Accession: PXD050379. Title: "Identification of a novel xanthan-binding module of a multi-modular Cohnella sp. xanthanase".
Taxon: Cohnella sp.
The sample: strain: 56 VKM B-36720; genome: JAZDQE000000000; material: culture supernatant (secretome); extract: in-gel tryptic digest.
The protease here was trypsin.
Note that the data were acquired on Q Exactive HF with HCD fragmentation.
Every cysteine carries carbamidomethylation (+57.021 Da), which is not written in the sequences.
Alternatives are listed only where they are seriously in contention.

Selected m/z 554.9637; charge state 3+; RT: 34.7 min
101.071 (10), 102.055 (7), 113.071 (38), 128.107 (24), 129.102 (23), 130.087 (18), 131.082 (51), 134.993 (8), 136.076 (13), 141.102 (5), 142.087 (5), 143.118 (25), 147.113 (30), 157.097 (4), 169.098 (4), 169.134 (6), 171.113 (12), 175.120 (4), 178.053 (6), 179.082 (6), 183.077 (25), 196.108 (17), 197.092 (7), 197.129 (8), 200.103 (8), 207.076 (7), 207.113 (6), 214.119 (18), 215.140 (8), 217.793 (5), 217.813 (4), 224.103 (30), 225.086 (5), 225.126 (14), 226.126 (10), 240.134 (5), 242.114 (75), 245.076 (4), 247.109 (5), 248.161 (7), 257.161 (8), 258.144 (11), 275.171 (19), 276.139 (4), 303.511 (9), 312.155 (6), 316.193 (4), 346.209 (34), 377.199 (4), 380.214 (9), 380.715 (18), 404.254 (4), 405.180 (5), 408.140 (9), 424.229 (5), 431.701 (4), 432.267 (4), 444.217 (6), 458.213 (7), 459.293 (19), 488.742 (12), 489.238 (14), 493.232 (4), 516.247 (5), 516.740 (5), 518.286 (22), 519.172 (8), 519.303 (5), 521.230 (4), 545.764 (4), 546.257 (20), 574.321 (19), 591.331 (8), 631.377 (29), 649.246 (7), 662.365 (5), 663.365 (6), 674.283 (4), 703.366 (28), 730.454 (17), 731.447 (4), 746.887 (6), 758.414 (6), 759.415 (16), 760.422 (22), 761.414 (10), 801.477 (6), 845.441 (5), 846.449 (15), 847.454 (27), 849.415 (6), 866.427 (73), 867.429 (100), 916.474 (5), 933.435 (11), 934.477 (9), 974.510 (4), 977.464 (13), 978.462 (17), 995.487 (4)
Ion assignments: {"147.113": "y1+", "248.161": "y2+", "404.254": "y4+", "631.377": "y6+", "316.193": "y6++", "730.454": "y7+", "801.477": "y8+", "746.887": "y14++", "171.113": "b2+", "431.701": "b8++", "933.435": "b9+", "129.102": "y1-H2O+", "130.087": "y1-NH3+", "458.213": "b9-H2O++", "143.118": "a2+", "102.055": "imm. E"}
Hits:
* AVM(ox)KEEGTAVINGVTK [99%]
PTMs: oxidation on M3
Calculated monoisotopic mass: 1661.8658 Da
Share of listed intensity explained: 16%
Backbone bonds with an ion: 7 of 15
Order not shown by the fragments: A1-V2, M3-T8, I11-N12, G13-V14